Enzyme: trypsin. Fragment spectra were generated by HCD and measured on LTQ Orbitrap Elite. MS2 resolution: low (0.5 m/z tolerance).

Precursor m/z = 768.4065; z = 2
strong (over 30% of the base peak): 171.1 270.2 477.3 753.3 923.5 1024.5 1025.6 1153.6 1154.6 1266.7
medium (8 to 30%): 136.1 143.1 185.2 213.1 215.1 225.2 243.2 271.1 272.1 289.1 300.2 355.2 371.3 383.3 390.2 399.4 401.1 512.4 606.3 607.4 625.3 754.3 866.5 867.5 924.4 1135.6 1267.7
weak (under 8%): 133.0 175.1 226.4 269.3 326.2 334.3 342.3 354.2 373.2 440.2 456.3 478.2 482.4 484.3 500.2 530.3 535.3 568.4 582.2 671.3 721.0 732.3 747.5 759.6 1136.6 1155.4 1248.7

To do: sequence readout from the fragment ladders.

Neutral mass 1534.798 Da (precursor m/z 768.4065, 2+).

y ladder, read from the C-terminal end, beginning with water plus a proton (19.018):
y1 175.1: +156.1 = R
y? 289.1: +114.0 = tentatively N, or G + G
y? 390.2: +101.1 = T
y? 477.3: +87.1 = S
y? 606.3: +129.0 = E
y? 753.3: +147.0 = F
y? 866.5: +113.2 = L/I
y? 923.5: +57.0 = G
y? 1024.5: +101.0 = T
y? 1153.6: +129.1 = E
y? 1266.7: +113.1 = L/I
Remainder from the last y ion to MH+: 269.1 = a gap consistent with L/I + R

The b-ion series, read from the N-terminus, with a start of 1.007 (one proton):
b2 171.1: +170.1 = a gap consistent with A + V, or G + L/I
b3 270.2: +99.1 = V
b4 383.3: +113.1 = L/I
b5 512.4: +129.1 = E

What the steps support is [170.1]VLETGLFEST[114.0]R; they leave the rest open. Leu and Ile weigh the same, so both are written L.

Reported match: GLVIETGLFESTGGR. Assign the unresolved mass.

GL accounts for the 170.1 gap (calc. 170.106).
GG accounts for the 114.0 gap (calc. 114.043).
Whole peptide: calculated 1534.799 Da, measured 1534.798.

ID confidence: confident, 99%
Peaks accounted for: 143.1 a2, 171.1 b2, 175.1 y1, 270.2 b3, 289.1 y3, 355.2 a4, 373.2 y4-NH3, 383.3 b4, 390.2 y4, 477.3 y5, 478.2 y5 13C, 484.3 a5, 512.4 b5, 568.4 y11-H2O²⁺, 606.3 y6, 607.4 y6 13C, 753.3 y7, 754.3 y7 13C, 759.6 precursor-H2O²⁺, 866.5 y8, 867.5 y8 13C, 923.5 y9, 924.4 y9 13C, 1024.5 y10, 1025.6 y10 13C, 1135.6 y11-H2O, 1153.6 y11, 1154.6 y11 13C, 1248.7 y12-H2O, 1266.7 y12, 1267.7 y12 13C